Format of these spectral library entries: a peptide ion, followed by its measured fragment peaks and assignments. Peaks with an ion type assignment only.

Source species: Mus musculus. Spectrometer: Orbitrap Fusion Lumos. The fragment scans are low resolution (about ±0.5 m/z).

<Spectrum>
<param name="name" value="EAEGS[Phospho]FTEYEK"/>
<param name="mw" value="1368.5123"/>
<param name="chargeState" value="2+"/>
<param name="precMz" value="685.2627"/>
<mz_array>120.20 129.11 135.99 147.08 173.07 183.12 201.06 258.09 276.13 312.09 439.23 550.20 568.31 571.98 603.18 669.19 670.34 833.16 885.26 942.37 943.36</mz_array>
<intensity_array>174 310 999 405 606 342 423 291 233 220 534 192 281 168 208 678 171 469 159 541 213</intensity_array>
<assignment>"imm(F)" "y1-H2O" "imm(Y)" "y1" "a2" "b2-H2O" "b2" "y2-H2O" "y2" "b3-H2O" "y3" "y4-H2O" "y4" "y10-H3PO4^2" "b6-H3PO4" "y5" "y5 iso1" "b8-H3PO4" "y7-H3PO4" "y8-H3PO4" "y8-H3PO4 iso1"</assignment>
</Spectrum>
Probability: 98%

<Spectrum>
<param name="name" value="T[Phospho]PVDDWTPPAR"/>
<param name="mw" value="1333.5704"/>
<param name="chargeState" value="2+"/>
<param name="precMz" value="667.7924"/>
<mz_array>175.08 181.09 280.15 326.10 395.21 423.22 440.20 441.05 510.13 523.36 541.19 618.80 727.30 842.33 957.41 958.34</mz_array>
<intensity_array>333 329 533 200 212 316 702 230 285 207 429 669 384 346 999 298</intensity_array>
<assignment>"y1" "b2-H3PO4" "b3-H3PO4" "y3-NH3" "b4-H3PO4" "y4-NH3" "y4" "y4 iso1" "b5-H3PO4" "y5-H2O" "y5" "precursor-H3PO4^2" "y6" "y7" "y8" "y8 iso1"</assignment>
</Spectrum>
Probability: 99%

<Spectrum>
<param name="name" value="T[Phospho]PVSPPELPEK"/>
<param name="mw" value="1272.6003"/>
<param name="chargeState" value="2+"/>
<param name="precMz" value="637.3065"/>
<mz_array>147.09 181.11 280.14 367.19 373.19 374.08 378.11 437.14 486.26 588.28 712.20 803.30 809.33 810.32 896.28</mz_array>
<intensity_array>148 108 999 259 516 132 143 161 174 231 227 272 612 192 268</intensity_array>
<assignment>"y1" "b2-H3PO4" "b3-H3PO4" "b4-H3PO4" "y3" "y3 iso1" "b3" "a4" "y4" "precursor-H3PO4^2" "y6" "b8-H3PO4" "y7" "y7 iso1" "y8"</assignment>
</Spectrum>
Probability: 98%